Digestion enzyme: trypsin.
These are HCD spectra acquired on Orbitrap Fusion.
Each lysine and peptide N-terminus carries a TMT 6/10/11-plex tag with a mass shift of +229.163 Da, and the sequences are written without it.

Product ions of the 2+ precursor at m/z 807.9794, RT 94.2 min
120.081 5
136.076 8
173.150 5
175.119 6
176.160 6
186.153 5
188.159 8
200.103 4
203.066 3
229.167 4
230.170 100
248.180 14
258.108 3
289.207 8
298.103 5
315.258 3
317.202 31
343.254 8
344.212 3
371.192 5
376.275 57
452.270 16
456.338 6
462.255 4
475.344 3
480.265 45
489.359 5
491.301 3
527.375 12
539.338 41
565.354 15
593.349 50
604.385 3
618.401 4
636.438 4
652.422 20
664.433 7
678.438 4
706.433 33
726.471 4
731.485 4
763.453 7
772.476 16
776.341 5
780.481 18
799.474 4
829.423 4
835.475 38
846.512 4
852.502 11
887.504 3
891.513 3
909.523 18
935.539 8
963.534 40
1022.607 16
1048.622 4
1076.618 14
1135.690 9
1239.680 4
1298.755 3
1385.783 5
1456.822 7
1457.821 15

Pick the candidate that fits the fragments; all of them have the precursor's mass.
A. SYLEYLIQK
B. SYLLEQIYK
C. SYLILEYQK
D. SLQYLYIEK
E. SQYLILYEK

Choice B, SYLLEQIYK.

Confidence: 0.99
Ion assignments:
ion	m/z
y1	376.275
y2	539.338
y3	652.422
y4	780.481
y5	909.523
y6	1022.607
y7	1135.690
y8	1298.755
b1	317.202
b2	480.265
b3	593.349
b4	706.433
b5	835.475
b6	963.534
b7	1076.618
b8	1239.680
y4-NH3	763.453
y5-H2O	891.513
b2-H2O	462.255
a1	289.207
a2	452.270
a3	565.354
a4	678.438
a6	935.539
a7	1048.622
EQ internal	258.108
LEQ internal	371.192
imm Y	136.076
cleaved tag	230.170